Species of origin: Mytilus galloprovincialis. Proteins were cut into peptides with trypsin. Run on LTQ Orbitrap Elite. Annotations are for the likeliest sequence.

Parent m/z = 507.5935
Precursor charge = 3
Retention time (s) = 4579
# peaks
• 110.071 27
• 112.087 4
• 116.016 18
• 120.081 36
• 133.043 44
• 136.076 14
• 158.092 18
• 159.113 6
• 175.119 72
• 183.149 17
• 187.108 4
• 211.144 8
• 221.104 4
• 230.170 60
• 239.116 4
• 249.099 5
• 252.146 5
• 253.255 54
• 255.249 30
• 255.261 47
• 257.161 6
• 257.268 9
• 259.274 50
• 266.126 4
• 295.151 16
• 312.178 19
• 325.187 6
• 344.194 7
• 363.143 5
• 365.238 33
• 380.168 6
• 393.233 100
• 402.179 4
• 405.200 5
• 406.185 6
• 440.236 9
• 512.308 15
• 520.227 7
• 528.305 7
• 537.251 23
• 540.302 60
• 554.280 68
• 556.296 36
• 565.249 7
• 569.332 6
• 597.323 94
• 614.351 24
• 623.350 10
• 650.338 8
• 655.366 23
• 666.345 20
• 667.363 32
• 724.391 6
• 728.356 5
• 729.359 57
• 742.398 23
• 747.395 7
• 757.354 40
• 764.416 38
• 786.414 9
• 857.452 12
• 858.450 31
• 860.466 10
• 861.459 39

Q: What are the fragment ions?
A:
175.119: y1 +R
312.178: y2 +H
440.236: y3 +Q
554.280: y4 +N
667.363: y5 +L
764.416: y6 +P
393.233: b1 +[TMT6plex]-Y
540.302: b2 +F
597.323: b3 +G
757.354: b4 +C[Carbamidomethyl]
158.092: y1-NH3
295.151: y2-NH3
537.251: y4-NH3
650.338: y5-NH3
747.395: y6-NH3
365.238: a1
512.308: a2
569.332: a3
729.359: a4
183.149: int(PL-CO)
211.144: int(PL)
266.126: int(QH)
325.187: int(PLN)
380.168: int(NQH)
110.071: immonium H
112.087: immonium R-NH3
120.081: immonium F
133.043: immonium C(cam)
136.076: immonium Y
230.170: intact tag

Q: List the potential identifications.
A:
- [TMT6plex]-YFGC[Carbamidomethyl]PLNQHR: 0.99